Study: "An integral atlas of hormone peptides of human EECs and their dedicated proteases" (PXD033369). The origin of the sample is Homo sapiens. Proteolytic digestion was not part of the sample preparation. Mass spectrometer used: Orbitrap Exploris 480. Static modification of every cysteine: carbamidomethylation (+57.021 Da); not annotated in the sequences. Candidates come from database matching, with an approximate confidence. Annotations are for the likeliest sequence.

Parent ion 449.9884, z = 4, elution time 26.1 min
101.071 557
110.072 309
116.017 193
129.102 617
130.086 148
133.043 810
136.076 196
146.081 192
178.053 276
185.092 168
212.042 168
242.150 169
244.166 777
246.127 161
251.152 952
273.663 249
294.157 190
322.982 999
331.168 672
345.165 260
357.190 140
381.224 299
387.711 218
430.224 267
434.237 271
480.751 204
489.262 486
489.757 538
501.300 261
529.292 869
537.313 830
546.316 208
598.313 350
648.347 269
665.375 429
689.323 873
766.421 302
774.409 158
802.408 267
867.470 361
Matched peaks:
y2 +PK: 244.166
y3 +H: 381.224
y5 +GV: 537.313
y6 +Q: 665.375
y7 +T: 766.421
y8 +T: 867.470
y8++: 434.237
b3 +LRC: 430.224
b4 +V: 529.292
b5 +C: 689.323
b5++: 345.165
b6 +L: 802.408
y1-H2O: 129.102
y1-NH3: 130.086
y6-NH3: 648.347
y9-H2O++: 489.262
y9-NH3++: 489.757
a4: 501.300
a6: 774.409
int(LQ): 242.150
int(GVH): 294.157
Imm-Q: 101.071
Imm-H: 110.072
Imm-C(cam): 133.043
Top candidate: LRCVCLQTTQGVHPK
ID confidence: firm
Molecular formula: C75H129N25O22S2 | Bond coverage: 10 of 14 | Neutral mass: 1795.924 Da